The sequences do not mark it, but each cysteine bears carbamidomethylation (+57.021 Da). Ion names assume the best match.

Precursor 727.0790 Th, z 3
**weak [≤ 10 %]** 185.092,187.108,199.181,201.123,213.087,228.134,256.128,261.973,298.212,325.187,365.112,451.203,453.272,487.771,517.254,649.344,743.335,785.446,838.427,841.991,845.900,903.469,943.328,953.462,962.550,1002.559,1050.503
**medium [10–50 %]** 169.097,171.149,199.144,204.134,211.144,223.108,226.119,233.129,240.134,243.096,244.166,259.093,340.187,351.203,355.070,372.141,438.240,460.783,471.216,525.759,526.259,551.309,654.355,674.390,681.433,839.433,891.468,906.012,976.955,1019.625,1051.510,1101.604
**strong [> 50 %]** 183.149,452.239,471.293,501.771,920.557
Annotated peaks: 228.13 -> a3 | 240.13 -> internal PAA | 256.13 -> b3 | 325.19 -> internal PQV | 340.19 -> internal PLE | 351.20 -> b4-H2O | 451.20 -> internal GQQH | 453.27 -> internal PLEL | 460.78 -> y9(2+) | 471.29 -> y4 | 674.39 -> y19(3+) | 681.43 -> y6 | 906.01 -> y17(2+) | 920.56 -> y9 | 962.55 -> y18(2+) | 1002.56 -> y19-NH3(2+) | 1019.63 -> y10
Potential peptides: {"SAPLELGQQHVVPAAPLPQVK": "strong"}
Chemical formula: C99H163N27O28; Explained intensity: 33%; Cleavages seen: 7 of 20; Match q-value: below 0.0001; Measured neutral mass: 2178.215 Da; Stretches of unproven order: S1-A2, E5-V11, P13-A15, P16-L17, P18-K21

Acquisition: The sample under study is from Trichoplax sp. H2. Experimental condition: material: whole animals. Digestion was done with trypsin. How were the spectra acquired? On Q Exactive, using HCD.